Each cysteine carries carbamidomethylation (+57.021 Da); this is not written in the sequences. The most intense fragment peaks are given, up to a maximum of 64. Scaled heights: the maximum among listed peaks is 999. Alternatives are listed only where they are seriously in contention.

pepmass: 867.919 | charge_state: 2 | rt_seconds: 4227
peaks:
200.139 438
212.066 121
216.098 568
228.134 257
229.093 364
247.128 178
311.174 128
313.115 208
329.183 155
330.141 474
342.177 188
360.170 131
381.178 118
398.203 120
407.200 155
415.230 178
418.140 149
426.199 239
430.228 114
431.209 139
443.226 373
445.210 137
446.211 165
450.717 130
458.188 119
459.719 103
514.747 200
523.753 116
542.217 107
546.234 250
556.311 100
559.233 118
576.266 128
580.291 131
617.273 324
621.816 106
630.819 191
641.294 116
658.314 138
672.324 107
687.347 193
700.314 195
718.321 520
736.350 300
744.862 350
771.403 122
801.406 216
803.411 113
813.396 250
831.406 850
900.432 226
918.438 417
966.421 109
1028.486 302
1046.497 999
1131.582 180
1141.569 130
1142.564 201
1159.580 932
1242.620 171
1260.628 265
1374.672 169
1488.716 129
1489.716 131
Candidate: KACADATLSQITNNID (confidence 99%)
Chemical formula: C70H119N21O28S | Calculated monoisotopic mass: 1733.8254 Da | Intensity explained: 86% | Bonds covered: 14 of 15 | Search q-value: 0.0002 | Protein match: Guanine nucleotide-binding protein G(I)/G(S)/G(T) subunit beta-1 (GNB1, P62873) | Position in protein: 23-38 | Species: Homo sapiens | Measured neutral mass: 1733.823 Da
Explained peaks: 1046.497 [b10+], 1159.580 [b11+], 831.406 [b8+], 216.098 [internal SQ], 718.321 [b7+], 330.141 [internal TNN], 200.139 [b2+], 918.438 [b9+], 443.226 [internal ITNN], 229.093 [internal NN], 744.862 [b14++], 617.273 [b6+], 1028.486 [b10-H2O+], 736.350 [b14-NH3++], 1260.628 [b12+], 228.134 [internal NI], 546.234 [b5+], 813.396 [b8-H2O+], 900.432 [b9-H2O+], 801.406 [b15++], 1142.564 [b11-NH3+], 514.747 [b10-H2O++], 700.314 [b7-H2O+], 630.819 [b12++], 342.177 [internal NNI], 1131.582 [a11+], 247.128 [y2+], 1242.620 [b12-H2O+], 1374.672 [b13+], 329.183 [internal LSQ], 407.200 [b8-H2O++], 418.140 [internal ACAD], 431.209 [b4+], 360.170 [b3+], 580.291 [b11++], 1489.716 [b14+ isotope], 1141.569 [b11-H2O+], 450.717 [b9-H2O++], 1488.716 [b14+], 311.174 [internal LSQ-H2O], 576.266 [y5+], 458.188 [y4-NH3+], 559.233 [y5-NH3+], 523.753 [b10++], 430.228 [internal TLSQ], 803.411 [a8+], 672.324 [y6-NH3+], 621.816 [b12-H2O++], 459.719 [b9++]

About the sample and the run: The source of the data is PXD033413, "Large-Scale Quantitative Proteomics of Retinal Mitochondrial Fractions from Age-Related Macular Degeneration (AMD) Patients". The sample was prepared from Homo sapiens. Experimental condition: material: retinal pigment epithelium, organelle-enriched fraction; clinical group: early AMD (Minnesota Grading System stage 2). Peptides were produced with trypsin as the protease. Recorded on Orbitrap Fusion Lumos.